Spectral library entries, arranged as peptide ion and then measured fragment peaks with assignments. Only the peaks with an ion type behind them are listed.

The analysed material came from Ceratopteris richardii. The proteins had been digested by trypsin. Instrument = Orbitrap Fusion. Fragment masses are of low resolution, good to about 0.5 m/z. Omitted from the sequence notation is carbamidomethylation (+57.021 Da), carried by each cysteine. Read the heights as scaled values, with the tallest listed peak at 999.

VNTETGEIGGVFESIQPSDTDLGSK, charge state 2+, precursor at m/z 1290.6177
735.34 56 y7
844.30 93 b8
901.45 99 b9
919.48 999 y9
920.34 286 y9 13C
1039.44 69 b11-H2O
1047.51 158 y10
1057.49 213 b11
1069.16 131 y21++
1160.64 154 y11
1161.60 84 y11 13C
1187.58 72 b12-NH3
1247.51 335 y12
1248.53 90 y12 13C
1315.55 63 b13-H2O
1333.71 63 b13
1358.63 57 y13-H2O
1376.71 158 y13
1377.66 120 y13 13C
1523.69 535 y14
1524.71 214 y14 13C
1533.85 70 b15
1534.69 58 b15 13C
1643.82 237 b16-H2O
1661.77 511 b16
1679.89 75 y16
1680.75 60 y16 13C
1736.95 432 y17
1737.92 225 y17 13C
ID confidence: almost certain